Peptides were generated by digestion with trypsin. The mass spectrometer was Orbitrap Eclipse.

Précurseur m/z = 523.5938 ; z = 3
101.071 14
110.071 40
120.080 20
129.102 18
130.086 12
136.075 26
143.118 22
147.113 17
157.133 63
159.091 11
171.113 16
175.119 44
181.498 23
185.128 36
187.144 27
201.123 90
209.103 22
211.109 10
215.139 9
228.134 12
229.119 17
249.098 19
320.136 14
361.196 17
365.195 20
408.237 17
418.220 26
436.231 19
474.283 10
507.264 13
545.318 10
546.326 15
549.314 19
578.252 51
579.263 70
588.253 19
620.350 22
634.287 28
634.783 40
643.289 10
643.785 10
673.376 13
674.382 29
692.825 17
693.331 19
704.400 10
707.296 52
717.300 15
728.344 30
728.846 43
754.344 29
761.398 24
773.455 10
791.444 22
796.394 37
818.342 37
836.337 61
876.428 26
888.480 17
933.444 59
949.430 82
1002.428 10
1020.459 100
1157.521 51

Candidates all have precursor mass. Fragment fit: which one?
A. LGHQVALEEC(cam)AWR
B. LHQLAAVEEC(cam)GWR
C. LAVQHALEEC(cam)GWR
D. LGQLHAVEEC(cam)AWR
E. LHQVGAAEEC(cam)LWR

C - LAVQHALEEC(cam)GWR.

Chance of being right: 0.99
Peak labels:
ion	m/z
immonium Q	101.071
immonium H	110.071
internal AV-CO	143.118
a(2)+	157.133
immonium W	159.091
internal AV	171.113
y(1)+	175.119
b(2)+	185.128
internal HA	209.103
internal VQ	228.134
y(2)+	361.196
internal VQH	365.195
y(3)+	418.220
internal AVQH	436.231
b(5)+	549.314
y(4)+	578.252
y(9)++	579.263
b(6)+	620.350
y(10)-H2O++	634.287
y(10)-NH3++	634.783
y(10)++	643.289
y(10)++ iso1	643.785
y(11)++	692.825
y(11)++ iso1	693.331
y(5)+	707.296
y(12)++	728.344
y(12)++ iso1	728.846
y(6)+	836.337
y(7)+	949.430
y(8)+	1020.459
y(9)+	1157.521